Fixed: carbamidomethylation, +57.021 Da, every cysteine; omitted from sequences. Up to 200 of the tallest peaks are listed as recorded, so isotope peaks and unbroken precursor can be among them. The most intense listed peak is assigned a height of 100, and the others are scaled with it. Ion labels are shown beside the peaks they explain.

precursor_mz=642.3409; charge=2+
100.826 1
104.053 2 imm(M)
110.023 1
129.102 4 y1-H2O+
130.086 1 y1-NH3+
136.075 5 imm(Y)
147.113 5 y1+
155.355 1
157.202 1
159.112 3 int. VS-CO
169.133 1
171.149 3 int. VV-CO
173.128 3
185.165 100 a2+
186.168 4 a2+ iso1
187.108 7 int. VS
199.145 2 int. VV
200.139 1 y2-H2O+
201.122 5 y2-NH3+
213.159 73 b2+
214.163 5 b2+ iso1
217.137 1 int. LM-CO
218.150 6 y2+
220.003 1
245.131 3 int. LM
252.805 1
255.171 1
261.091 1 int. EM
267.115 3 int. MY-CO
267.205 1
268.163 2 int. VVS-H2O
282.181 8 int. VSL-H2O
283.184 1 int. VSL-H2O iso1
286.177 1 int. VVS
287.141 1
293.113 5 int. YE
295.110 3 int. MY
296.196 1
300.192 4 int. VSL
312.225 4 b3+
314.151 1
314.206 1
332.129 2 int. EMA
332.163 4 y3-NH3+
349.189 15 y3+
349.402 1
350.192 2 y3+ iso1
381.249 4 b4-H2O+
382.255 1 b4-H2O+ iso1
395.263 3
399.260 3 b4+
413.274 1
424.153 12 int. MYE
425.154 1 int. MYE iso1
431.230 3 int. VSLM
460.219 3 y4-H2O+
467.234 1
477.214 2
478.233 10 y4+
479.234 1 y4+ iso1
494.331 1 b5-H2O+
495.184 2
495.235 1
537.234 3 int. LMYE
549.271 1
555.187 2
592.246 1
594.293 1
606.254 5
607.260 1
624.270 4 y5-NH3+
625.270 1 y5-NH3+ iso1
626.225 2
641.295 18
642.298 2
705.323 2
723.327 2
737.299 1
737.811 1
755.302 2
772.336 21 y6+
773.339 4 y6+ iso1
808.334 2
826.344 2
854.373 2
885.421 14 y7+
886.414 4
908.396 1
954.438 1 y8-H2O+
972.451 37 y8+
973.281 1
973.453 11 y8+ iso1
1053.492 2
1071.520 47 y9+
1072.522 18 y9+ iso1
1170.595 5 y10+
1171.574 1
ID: IVVSLMYEMAK (confidence 0.99)
Formula: C58H98N12O16S2
Monoisotopic mass: 1282.6665 Da
Matched intensity: 85%
Bonds covered: 9 of 10
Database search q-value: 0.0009
Residues the ladder does not order: M6-Y7

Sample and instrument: Species listed for the study: Anaerostipes caccae and Pseudoramibacter alactolyticus. Sample conditions: material: cells; time: mid-exponential phase. Digestion: trypsin. Fragmentation was carried out by HCD, with Q Exactive as the instrument.